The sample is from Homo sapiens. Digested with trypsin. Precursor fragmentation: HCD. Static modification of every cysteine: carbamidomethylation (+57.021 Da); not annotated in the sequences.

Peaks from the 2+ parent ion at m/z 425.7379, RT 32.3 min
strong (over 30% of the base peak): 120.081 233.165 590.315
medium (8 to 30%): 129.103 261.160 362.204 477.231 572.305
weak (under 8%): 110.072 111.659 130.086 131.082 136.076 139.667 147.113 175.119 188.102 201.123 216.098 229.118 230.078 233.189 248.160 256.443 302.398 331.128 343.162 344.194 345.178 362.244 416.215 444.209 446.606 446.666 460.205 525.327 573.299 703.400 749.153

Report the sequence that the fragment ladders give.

The precursor ion at m/z 425.7379 carries charge 2+, so its neutral mass is 849.461 Da.

y series, read from the C-terminus, beginning at water plus a proton (19.018):
y1 147.113: +128.095 = K
y2 248.160: +101.047 = T
y3 362.204: +114.044 = N
y4 477.231: +115.027 = D
y5 590.315: +113.084 = L/I
y6 703.400: +113.085 = L/I
Last y -> MH+ (whole peptide): 147.07 = F

The spectrum is assigned to FIIDNTK, calculated mass 849.460 Da. Telling L from I takes more than these masses.

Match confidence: near certain, 99%
Peak labels: y1+ 147.113; y2+ 248.160; y3+ 362.204; y4+ 477.231; y5+ 590.315; y6+ 703.400; b2+ 261.160; y1-H2O+ 129.103; y1-NH3+ 130.086; y3-H2O+ 344.194; y3-NH3+ 345.178; y4-NH3+ 460.205; y5-H2O+ 572.305; a2+ 233.165; int(NT-CO) 188.102; int(ID-CO) 201.123; int(NT) 216.098; int(ID) 229.118; int(DN) 230.078; int(DNT) 331.128; int(IDN) 343.162; int(IDNT) 444.209; imm F 120.081